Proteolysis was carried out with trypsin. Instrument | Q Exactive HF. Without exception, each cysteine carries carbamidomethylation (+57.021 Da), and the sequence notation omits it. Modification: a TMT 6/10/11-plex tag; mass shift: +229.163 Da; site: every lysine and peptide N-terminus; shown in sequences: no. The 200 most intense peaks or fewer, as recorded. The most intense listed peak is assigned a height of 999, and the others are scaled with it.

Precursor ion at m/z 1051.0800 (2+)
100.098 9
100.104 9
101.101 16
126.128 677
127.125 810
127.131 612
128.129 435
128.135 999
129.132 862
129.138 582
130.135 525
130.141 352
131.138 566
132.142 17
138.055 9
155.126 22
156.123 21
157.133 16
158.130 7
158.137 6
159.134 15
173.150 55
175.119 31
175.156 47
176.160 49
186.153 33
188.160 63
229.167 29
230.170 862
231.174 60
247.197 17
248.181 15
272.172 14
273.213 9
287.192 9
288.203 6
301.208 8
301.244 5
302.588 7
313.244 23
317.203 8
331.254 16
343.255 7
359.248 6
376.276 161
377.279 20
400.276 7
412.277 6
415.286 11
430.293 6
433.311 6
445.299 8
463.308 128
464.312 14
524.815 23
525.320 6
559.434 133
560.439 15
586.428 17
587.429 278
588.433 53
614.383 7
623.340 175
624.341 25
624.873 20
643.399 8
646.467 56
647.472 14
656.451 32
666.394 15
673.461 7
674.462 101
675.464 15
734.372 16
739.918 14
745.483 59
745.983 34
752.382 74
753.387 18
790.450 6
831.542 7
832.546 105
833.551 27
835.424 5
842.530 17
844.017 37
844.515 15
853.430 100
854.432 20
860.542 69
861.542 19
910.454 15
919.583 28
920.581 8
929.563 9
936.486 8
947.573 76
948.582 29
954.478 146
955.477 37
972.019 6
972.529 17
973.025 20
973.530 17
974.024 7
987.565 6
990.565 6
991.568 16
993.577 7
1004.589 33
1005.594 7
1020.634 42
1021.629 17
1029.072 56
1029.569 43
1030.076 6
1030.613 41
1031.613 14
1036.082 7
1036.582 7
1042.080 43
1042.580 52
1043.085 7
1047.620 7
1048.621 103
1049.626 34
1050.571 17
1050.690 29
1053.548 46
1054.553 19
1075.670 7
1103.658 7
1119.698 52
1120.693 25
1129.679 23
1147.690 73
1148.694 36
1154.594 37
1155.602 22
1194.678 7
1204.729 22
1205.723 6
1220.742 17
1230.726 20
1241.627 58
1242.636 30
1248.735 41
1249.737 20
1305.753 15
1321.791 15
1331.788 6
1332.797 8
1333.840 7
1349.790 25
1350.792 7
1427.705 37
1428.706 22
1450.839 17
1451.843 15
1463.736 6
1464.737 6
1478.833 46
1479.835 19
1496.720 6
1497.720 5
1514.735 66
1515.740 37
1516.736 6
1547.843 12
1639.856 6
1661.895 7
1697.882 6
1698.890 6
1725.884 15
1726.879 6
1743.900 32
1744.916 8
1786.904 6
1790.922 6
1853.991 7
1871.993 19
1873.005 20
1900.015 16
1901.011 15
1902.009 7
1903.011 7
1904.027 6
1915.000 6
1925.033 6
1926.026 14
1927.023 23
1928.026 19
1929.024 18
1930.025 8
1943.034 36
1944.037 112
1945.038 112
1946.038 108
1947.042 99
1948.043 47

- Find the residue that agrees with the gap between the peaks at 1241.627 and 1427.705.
  The residue mass of tryptophan (W) is 186.079, which matches the gap of 186.078.

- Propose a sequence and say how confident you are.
  1) KSWSTVTTECSK | 90%

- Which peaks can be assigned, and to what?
  126.128 (reporter) | 127.125 (reporter) | 127.131 (reporter) | 128.129 (reporter) | 128.135 (reporter) | 129.132 (reporter) | 129.138 (reporter) | 130.135 (reporter) | 130.141 (reporter) | 131.138 (reporter) | 132.142 (reporter isotope) | 230.170 (cleaved tag) | 231.174 (cleaved tag isotope) | 359.248 (y1-NH3) | 376.276 (y1) | 377.279 (y1 isotope) | 445.299 (y2-H2O) | 463.308 (y2) | 464.312 (y2 isotope) | 559.434 (a1) | 560.439 (a1 isotope) | 587.429 (b1) | 588.433 (b1 isotope) | 623.340 (y3) | 624.341 (y3 isotope) | 624.873 (b7++) | 646.467 (a2) | 647.472 (a2 isotope) | 656.451 (b2-H2O) | 666.394 (b8-H2O++) | 674.462 (b2) | 675.464 (b2 isotope) | 734.372 (y4-H2O) | 739.918 (b9++) | 752.382 (y4) | 753.387 (y4 isotope) | 832.546 (a3) | 833.551 (a3 isotope) | 835.424 (y5-H2O) | 842.530 (b3-H2O) | 853.430 (y5) | 854.432 (y5 isotope) | 860.542 (b3) | 861.542 (b3 isotope) | 919.583 (a4) | 920.581 (a4 isotope) | 929.563 (b4-H2O) | 947.573 (b4) | 948.582 (b4 isotope) | 954.478 (y6) | 955.477 (y6 isotope) | 1030.613 (b5-H2O) | 1031.613 (b5-H2O isotope) | 1042.080 (p-H2O++) | 1042.580 (p-H2O++ isotope) | 1043.085 (p-H2O++ 2nd isotope) | 1048.621 (b5) | 1049.626 (b5 isotope) | 1053.548 (y7) | 1054.553 (y7 isotope) | 1119.698 (a6) | 1120.693 (a6 isotope) | 1129.679 (b6-H2O) | 1147.690 (b6) | 1148.694 (b6 isotope) | 1154.594 (y8) | 1155.602 (y8 isotope) | 1220.742 (a7) | 1230.726 (b7-H2O) | 1241.627 (y9) | 1242.636 (y9 isotope) | 1248.735 (b7) | 1249.737 (b7 isotope) | 1321.791 (a8) | 1349.790 (b8) | 1350.792 (b8 isotope) | 1427.705 (y10) | 1428.706 (y10 isotope) | 1450.839 (a9) | 1451.843 (a9 isotope) | 1478.833 (b9) | 1479.835 (b9 isotope) | 1496.720 (y11-H2O) | 1497.720 (y11-H2O isotope) | 1514.735 (y11) | 1515.740 (y11 isotope) | 1516.736 (y11 2nd isotope) | 1725.884 (b11) | 1726.879 (b11 isotope)

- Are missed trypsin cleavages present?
  The count is 1, after K1.